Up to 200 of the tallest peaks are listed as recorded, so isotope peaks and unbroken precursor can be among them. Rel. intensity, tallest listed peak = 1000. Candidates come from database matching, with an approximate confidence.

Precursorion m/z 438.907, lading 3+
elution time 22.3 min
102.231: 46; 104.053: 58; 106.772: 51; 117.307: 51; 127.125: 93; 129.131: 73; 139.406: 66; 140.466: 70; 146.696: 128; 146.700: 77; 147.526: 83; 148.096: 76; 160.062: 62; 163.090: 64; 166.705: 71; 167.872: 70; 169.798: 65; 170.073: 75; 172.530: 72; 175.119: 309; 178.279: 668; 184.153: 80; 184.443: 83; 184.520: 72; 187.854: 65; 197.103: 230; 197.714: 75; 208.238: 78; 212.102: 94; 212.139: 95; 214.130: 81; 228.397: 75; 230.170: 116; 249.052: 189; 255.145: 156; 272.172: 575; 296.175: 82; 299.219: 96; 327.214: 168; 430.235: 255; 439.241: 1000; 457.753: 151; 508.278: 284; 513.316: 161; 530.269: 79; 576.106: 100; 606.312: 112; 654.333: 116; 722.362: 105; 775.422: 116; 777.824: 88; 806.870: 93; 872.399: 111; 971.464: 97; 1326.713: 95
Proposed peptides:
- GRIVSMNREPR (confidence 99%)
Calculated mass: 1313.6986 Da; Explained intensity: 32%; Bonds covered: 6 of 10; Neutral mass: 1313.699 Da
Annotation: 104.053: imm M, 127.125: reporter, 129.131: reporter, 175.119: y1, 197.103: b2-NH3, 214.130: b2, 255.145: y2-NH3, 272.172: y2, 299.219: a3, 327.214: b3, 457.753: b8++, 513.316: b5, 654.333: y5-NH3, 872.399: y7-NH3, 971.464: y8-NH3

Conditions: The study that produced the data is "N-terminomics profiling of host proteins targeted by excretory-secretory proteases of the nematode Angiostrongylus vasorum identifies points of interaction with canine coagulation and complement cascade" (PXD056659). Species in the dataset: Canis lupus familiaris and Angiostrongylus vasorum. Sample details: material: serum; health: healthy; tmt channels: Angiostrongylus vasorum ESP-treated and PBS control, 5 dogs each; extract: post-polymer N-terminal peptides (TAILS). Protease: trypsin. Setup: Orbitrap Fusion Lumos, HCD.